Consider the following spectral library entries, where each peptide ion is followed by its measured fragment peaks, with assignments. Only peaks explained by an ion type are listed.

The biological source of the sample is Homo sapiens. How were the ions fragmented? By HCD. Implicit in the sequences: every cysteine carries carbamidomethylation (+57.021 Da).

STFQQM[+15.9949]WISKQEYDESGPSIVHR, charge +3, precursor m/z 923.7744
  101.072:168 imm(Q)
  110.072:218 imm(H)
  120.081:999 imm(F)
  136.076:194 imm(Y)
  161.092:144 a2
  175.120:688 y1
  189.088:256 b2
  216.135:205 internal SK
  257.126:112 internal QQ
  276.136:471 internal FQ
  312.179:319 y2
  318.147:415 b3-H2O
  411.248:417 y3
  446.202:98 b4-H2O
  464.215:116 b4
  592.275:158 b5
  708.419:747 y6
  765.441:742 y7
  852.475:990 y8
  981.518:549 y9
  1038.470:108 b8
  1096.542:647 y10
  1259.615:319 y11
Confidence: confident

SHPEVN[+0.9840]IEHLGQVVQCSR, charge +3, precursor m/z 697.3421
  175.119:119 y1
  197.103:119 a2
  225.098:312 b2
  227.103:187 internal PE
  326.173:87 internal PEV
  522.741:290 b9^2+
  550.238:94 y4
  592.302:130 y10^2+
  649.308:284 y5
  665.288:117 b6
  748.377:210 y6
  760.361:140 b7-H2O
  876.433:102 y7
  907.416:458 b8
  933.457:999 y8
  1046.541:507 y9
  1183.596:186 y10
  1312.641:166 y11
Confidence: confident

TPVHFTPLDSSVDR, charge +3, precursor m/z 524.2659
  110.071:300 imm(H)
  120.081:258 imm(F)
  158.092:81 y1-NH3
  171.112:165 a2
  175.119:999 y1
  183.149:426 internal PL-CO
  199.107:72 b2
  211.143:136 internal PL
  273.118:68 y2-NH3
  285.134:202 internal HF
  290.144:55 y2
  326.171:236 internal PLD
  334.188:60 internal PVH
  389.214:319 y3
  435.232:62 b4
  476.247:349 y4
  563.277:641 y5
  660.295:158 y6-H2O
  665.341:154 b6-H2O
  678.302:773 y6
  683.349:214 b6
  791.388:69 y7
  888.440:66 y8
Confidence: confident

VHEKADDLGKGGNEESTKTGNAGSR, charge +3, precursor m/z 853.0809
  175.119:79 y1
  209.140:147 a2
  237.134:999 b2
  267.109:149 internal HE
  366.177:598 b3
  390.209:80 y4
  395.202:82 internal HEK
  494.270:129 b4
  561.272:158 y6
  565.309:121 b5
  662.321:488 y7
  732.834:98 y15^2+
  790.419:152 y8
  795.361:96 b7
  820.057:329 y24^3+
  825.397:152 y17^2+
  847.074:133 prec-H2O^3+
  847.407:274 prec-NH3^3+
  881.937:360 y18^2+
  891.465:162 y9
  908.443:91 b8
  939.453:178 y19^2+
  978.496:275 y10
  996.959:176 y20^2+
  1023.974:87 y21-NH3^2+
  1032.483:351 y21^2+
  1088.022:120 y22-NH3^2+
  1096.529:464 y22^2+
  1107.539:154 y11
  1152.043:221 y23-H2O^2+
  1161.051:567 y23^2+
  1407.640:86 y14
  1464.666:262 y15
Confidence: confident